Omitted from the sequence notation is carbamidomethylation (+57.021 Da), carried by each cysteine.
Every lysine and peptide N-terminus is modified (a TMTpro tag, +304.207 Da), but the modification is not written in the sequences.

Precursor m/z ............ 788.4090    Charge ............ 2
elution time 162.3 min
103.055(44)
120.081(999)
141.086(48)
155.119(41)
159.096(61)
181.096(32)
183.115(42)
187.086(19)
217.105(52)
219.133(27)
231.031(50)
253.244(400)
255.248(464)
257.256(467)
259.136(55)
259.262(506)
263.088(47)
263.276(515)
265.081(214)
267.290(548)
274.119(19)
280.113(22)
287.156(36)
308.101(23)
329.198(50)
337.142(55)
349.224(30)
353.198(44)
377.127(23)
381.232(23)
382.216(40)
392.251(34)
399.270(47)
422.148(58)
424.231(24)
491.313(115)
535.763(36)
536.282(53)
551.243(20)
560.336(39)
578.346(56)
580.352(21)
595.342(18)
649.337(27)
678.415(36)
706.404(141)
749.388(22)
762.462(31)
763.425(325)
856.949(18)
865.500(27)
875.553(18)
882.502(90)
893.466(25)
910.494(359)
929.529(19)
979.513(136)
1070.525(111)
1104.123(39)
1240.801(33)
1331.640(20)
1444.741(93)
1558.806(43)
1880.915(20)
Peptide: SVSQGFCFNIL
Est. probability: 99%
Modified residues: only the fixed ones
Formula: C65[13C]7H111N15[15N]2O20S
Monoisotopic mass: 1574.8088 Da
Intensity explained: 33%
Bonds covered: 7 of 10
Protein: Septin (Septin6, A0A9J7K1X3)
Position in protein: 36-46
Precursor neutral mass: 1574.803 Da
Peptide ends: one end was not made by the enzyme
Residues whose order the peaks leave open: S1-V2, F8-N9
Fragment ions:
imm. F	120.081
int(CFN)	422.148
b2	491.313
b3-18	560.336
b3	578.346
b4	706.404
b5	763.425
a6	882.502
b6-17	893.466
b6	910.494
b7	1070.525
b9	1331.640

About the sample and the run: Source organism: Cricetulus griseus. Conditions of this sample: run type: fraction series; strain: CHO-K1 GS; material: cells; extract: tryptic peptides, high pH reversed-phase fraction; fraction: fraction 4. Peptides were produced with trypsin as the protease. Mass spectrometer used: timsTOF Pro.